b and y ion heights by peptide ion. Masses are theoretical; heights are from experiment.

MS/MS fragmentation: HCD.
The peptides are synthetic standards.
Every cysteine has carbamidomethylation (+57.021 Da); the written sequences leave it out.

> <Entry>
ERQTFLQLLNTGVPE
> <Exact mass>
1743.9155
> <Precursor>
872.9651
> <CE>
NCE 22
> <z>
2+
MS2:
[148.060,1] y1|[245.113,100] y2|[286.151,1] b2|[344.182,2] y3|[401.203,1] y4|
[414.210,1] b3|[452.238,1] b7^2+|[502.251,1] y5|[508.780,1] b8^2+|[515.257,1] b4|
[565.322,1] b9^2+|[616.294,1] y6|[622.343,2] b10^2+|[662.326,1] b5|[672.867,3] b11^2+|
[701.378,11] b12^2+|[729.378,1] y7|[750.912,22] b13^2+|[775.410,2] b6|[799.438,1] b14^2+|
[842.462,1] y8|[903.468,2] b7|[970.520,1] y9|[1016.552,2] b8|[1083.604,1] y10|
[1129.636,4] b9|[1230.673,1] y11|[1243.679,2] b10|[1344.727,1] b11|[1401.749,2] b12|
[1500.817,40] b13

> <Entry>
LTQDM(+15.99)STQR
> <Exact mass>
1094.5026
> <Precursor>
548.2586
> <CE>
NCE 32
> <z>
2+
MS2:
[175.119,42] y1|[215.139,30] b2|[303.178,14] y2|[404.225,20] y3|[491.257,61] y4|
[491.717,21] y8^2+|[638.293,32] y5|[753.320,100] y6|[881.378,75] y7|[982.426,30] y8

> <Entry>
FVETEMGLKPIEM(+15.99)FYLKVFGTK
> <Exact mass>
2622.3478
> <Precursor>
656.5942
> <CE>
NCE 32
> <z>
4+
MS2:
[147.113,40] y1|[247.144,91] b2|[305.182,12] y3|[376.187,8] b3|[452.250,31] y4|
[478.284,12] y8^2+|[530.286,11] y13^3+|[551.319,28] y5|[551.818,9] y9^2+|[625.336,16] y10^2+|
[629.686,9] y16^3+|[673.367,21] y17^3+|[679.414,34] y6|[716.381,21] y18^3+|[746.399,12] y12^2+|
[750.063,49] y19^3+|[761.370,9] b13^2+|[792.498,52] y7|[793.078,100] y20^3+|[794.926,84] y13^2+|
[826.100,13] y21^3+|[826.421,28] b21^3+|[858.973,45] y14^2+|[915.515,16] y15^2+|[944.026,49] y16^2+|
[955.561,31] y8|[1009.546,41] y17^2+|[1074.068,21] y18^2+|[1102.630,28] y9|[1124.591,11] y19^2+|
[1249.665,11] y10|[1378.708,10] y11|[1588.844,15] y13

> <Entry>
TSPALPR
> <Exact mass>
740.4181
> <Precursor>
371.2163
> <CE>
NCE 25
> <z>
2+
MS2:
[175.119,1] y1|[189.087,11] b2|[272.172,5] y2|[277.176,100] y5^2+|[320.692,3] y6^2+|
[357.177,1] b4|[385.256,10] y3|[456.293,19] y4|[553.346,47] y5|[640.378,1] y6

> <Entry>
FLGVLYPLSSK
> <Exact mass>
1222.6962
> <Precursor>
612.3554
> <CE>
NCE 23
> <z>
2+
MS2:
[147.113,1] y1|[234.145,2] y2|[261.160,45] b2|[318.181,18] b3|[321.177,3] y3|
[404.234,1] y7^2+|[417.250,29] b4|[434.261,1] y4|[453.768,1] y8^2+|[482.279,3] y9^2+|
[530.334,16] b5|[531.314,22] y5|[538.821,5] y10^2+|[693.397,7] b6|[694.377,43] y6|
[790.450,1] b7|[807.461,77] y7|[903.534,1] b8|[906.529,8] y8|[963.551,100] y9|
[990.566,1] b9|[1076.635,4] y10

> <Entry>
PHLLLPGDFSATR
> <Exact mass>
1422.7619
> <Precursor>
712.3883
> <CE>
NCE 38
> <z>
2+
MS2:
[175.119,17] y1|[235.119,100] b2|[348.203,23] b3|[425.706,1] y8^2+|[434.236,1] y4|
[461.287,12] b4|[574.371,3] b5|[581.304,25] y5|[696.331,2] y6|[753.353,2] y7|
[850.405,45] y8|[963.489,14] y9|[1076.573,14] y10|[1077.573,13] b10|[1189.658,15] y11

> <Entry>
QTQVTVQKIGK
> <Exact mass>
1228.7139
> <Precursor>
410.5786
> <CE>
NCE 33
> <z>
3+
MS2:
[147.113,19] y1|[204.134,64] y2|[223.160,3] y4^2+|[230.114,27] b2|[317.218,63] y3|
[336.724,20] y6^2+|[358.172,8] b3|[387.248,38] y7^2+|[436.782,9] y8^2+|[445.313,55] y4|
[573.372,100] y5|[672.440,57] y6|[773.488,46] y7|[872.556,4] y8

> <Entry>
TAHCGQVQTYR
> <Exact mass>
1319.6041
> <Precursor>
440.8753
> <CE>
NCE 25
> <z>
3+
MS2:
[173.092,3] b2|[175.119,10] y1|[220.119,3] y3^2+|[284.148,7] y4^2+|[310.151,5] b3|
[328.134,28] b6^2+|[333.682,8] y5^2+|[338.182,23] y2|[377.669,20] b7^2+|[439.230,99] y3|
[441.698,7] b8^2+|[470.182,3] b4|[527.203,6] b5|[567.289,100] y4|[574.767,7] y9^2+|
[610.285,2] y10^2+|[655.262,74] b6|[666.357,20] y5|[754.330,19] b7|[882.389,2] b8

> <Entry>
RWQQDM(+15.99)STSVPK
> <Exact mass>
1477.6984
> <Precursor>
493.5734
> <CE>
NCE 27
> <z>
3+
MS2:
[147.113,13] y1|[236.127,7] b3^2+|[244.166,100] y2|[266.160,3] y5^2+|[300.156,6] b4^2+|
[309.676,2] y6^2+|[343.188,29] b2|[343.234,7] y3|[357.670,13] b5^2+|[383.194,5] y7^2+|
[430.266,21] y4|[431.187,8] b6^2+|[440.708,5] y8^2+|[471.246,62] b3|[474.703,4] b7^2+|
[504.737,3] y9^2+|[531.314,26] y5|[568.766,2] y10^2+|[599.305,26] b4|[618.346,61] y6|
[714.332,41] b5|[765.381,19] y7|[861.367,9] b6|[880.408,15] y8|[948.399,2] b7|
[1008.467,3] y9|[1136.479,2] b9

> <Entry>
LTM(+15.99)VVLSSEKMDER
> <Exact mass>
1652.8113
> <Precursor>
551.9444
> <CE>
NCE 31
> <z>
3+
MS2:
[175.119,29] y1|[215.139,32] b2|[304.162,100] y2|[339.666,6] y5^2+|[362.174,10] b3|
[447.703,3] y7^2+|[461.243,3] b4|[491.219,22] y8^2+|[547.761,52] y9^2+|[550.229,24] y4|
[552.802,10] b10^2+|[597.295,54] y10^2+|[646.829,69] y11^2+|[678.324,23] y5|[720.347,47] y12^2+|
[770.871,27] y13^2+|[807.367,10] y6|[894.399,25] y7|[981.431,68] y8|[1094.515,46] y9|
[1193.583,17] y10